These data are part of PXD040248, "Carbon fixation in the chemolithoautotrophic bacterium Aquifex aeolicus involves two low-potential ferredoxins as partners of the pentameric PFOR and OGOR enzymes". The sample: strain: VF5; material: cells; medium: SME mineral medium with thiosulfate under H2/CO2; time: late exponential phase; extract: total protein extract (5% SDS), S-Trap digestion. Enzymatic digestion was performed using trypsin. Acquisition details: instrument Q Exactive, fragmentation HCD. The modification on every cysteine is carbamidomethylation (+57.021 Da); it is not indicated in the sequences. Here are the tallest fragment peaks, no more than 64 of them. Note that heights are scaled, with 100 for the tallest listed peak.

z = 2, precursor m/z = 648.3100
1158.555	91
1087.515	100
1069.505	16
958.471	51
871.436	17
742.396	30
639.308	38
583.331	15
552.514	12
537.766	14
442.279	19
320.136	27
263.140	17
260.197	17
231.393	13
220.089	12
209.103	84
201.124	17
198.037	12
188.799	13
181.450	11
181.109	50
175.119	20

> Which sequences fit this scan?
HAESEWNPIGR (confidence 0.99)

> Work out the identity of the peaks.
175.12 (y1+ +R) | 442.28 (y4+ +PIG) | 742.40 (y6+ +WN) | 871.44 (y7+ +E) | 958.47 (y8+ +S) | 1087.52 (y9+ +E) | 1158.56 (y10+ +A) | 209.10 (b2+ +HA) | 1069.51 (y9-H2O+) | 320.14 (b3-H2O+) | 181.11 (a2+) | 639.31 (prec-H2O++)